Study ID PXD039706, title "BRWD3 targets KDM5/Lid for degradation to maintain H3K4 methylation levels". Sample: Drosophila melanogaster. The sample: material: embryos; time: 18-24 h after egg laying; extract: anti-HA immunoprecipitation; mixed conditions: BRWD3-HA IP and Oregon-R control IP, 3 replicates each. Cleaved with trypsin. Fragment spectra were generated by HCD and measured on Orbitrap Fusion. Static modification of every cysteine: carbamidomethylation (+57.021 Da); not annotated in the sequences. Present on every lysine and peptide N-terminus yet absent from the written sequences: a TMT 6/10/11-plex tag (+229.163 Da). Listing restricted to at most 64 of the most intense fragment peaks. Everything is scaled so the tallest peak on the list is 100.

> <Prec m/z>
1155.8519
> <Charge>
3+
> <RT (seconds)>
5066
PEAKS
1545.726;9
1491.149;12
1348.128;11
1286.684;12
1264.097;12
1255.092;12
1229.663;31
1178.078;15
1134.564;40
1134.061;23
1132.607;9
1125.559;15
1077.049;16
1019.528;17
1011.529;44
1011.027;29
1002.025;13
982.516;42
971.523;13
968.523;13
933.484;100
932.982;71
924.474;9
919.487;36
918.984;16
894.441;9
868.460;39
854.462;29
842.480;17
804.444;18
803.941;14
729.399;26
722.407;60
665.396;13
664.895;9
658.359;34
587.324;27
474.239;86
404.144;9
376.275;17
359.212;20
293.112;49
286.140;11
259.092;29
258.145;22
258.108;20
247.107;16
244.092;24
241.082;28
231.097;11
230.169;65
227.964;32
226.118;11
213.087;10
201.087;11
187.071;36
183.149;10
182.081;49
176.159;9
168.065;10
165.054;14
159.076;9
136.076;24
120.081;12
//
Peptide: EDLAALEKDYEEVGMDSGDGEGEGAEEY - 0.99
Mods: only the fixed ones
Formula: C140[13C]8H223N31[15N]2O60S
Monoisotopic mass: 3464.5343 Da
Cleavages seen: 16 of 27
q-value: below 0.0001
Neutral mass: 3464.534 Da
Order not shown by the fragments: M15-D16, S17-E27
Peak assignments: b12^2+ 13C 933.484 | b2 474.239 | b12^2+ 932.982 | cleaved tag 230.169 | b9^2+ 722.407 | y1 182.081 | y2-H2O 293.112 | b14^2+ 13C 1011.529 | b13^2+ 982.516 | b16^2+ 13C 1134.564 | b11^2+ 868.460 | internal-GE 187.071 | b4 658.359 | internal-EE 259.092 | b14^2+ 1011.027 | internal-EE-H2O 241.082 | b3 587.324 | b5 729.399 | Imm-Y 136.076 | internal-GEG 244.092 | b16^2+ 1134.061 | b1 359.212 | internal-EGA 258.108 | b10^2+ 13C 804.444 | b6 842.480 | b10^2+ 803.941 | b8^2+ 13C 665.396 | b14-H2O^2+ 1002.025 | b7 971.523 | b19-NH3^2+ 1255.092 | internal-EE-CO 231.097 | internal-EVG 286.140 | internal-AE 201.087 | b21-NH3^2+ 1348.128 | b12-NH3^2+ 924.474 | internal-GE-CO 159.076 | b8^2+ 664.895